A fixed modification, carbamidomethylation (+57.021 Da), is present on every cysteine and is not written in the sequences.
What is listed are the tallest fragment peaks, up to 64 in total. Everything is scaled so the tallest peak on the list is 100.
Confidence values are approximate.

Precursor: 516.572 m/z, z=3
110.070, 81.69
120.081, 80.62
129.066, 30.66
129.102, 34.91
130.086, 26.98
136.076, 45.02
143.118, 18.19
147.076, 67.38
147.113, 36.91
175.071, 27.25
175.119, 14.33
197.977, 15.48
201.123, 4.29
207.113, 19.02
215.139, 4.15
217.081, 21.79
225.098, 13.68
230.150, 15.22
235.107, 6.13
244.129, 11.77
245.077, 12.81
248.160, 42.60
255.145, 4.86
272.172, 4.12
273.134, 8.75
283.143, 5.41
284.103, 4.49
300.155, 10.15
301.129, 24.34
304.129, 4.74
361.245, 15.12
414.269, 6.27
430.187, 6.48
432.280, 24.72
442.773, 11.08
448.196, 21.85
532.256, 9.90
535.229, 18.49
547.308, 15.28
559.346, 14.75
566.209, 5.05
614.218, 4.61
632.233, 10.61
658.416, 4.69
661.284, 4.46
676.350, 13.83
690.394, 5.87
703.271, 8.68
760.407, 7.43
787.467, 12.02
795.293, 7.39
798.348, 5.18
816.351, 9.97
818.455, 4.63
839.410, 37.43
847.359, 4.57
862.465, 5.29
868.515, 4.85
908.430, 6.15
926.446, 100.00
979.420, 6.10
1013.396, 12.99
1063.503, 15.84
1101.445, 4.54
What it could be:
#1 SSFYHSYEDALTK, probability 0.99
PTMs: none | Calculated mass: 1546.6940 Da | Share of listed intensity explained: 76% | Cleavages seen: 10 of 12 | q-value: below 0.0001 | Protein match: Dolichyl-diphosphooligosaccharide--protein glycosyltransferase subunit 1 (A0A3Q0KK07) | Location: 461-473 | Protein's organism: Schistosoma mansoni | Measured neutral mass: 1546.694 Da | Order taken from the database: F3-Y4
Fragment ions:
110.07: immonium H
120.08: immonium F
129.10: y1-18
130.09: y1-17
136.08: immonium Y
147.08: a2
147.11: y1
175.07: b2
207.11: int SF-28
215.14: int LT
217.08: int ED-28
225.10: int HS
230.15: y2-18
235.11: int SF
245.08: int ED
248.16: y2
273.13: int YH-28
300.16: int DAL
301.13: int YH
304.13: b3-18
361.25: y3
414.27: y4-18
432.28: y4
448.20: int FYH
532.26: y9^2
535.23: int SFYH
547.31: y5
676.35: y6
839.41: y7
908.43: y8-18
926.45: y8
1063.50: y9

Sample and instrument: Taxon: Schistosoma mansoni. The sample: material: esophageal fragment of adult worm; time: adult, 45 days after mouse infection. enzyme=trypsin. The mass spectrometer was Q Exactive HF.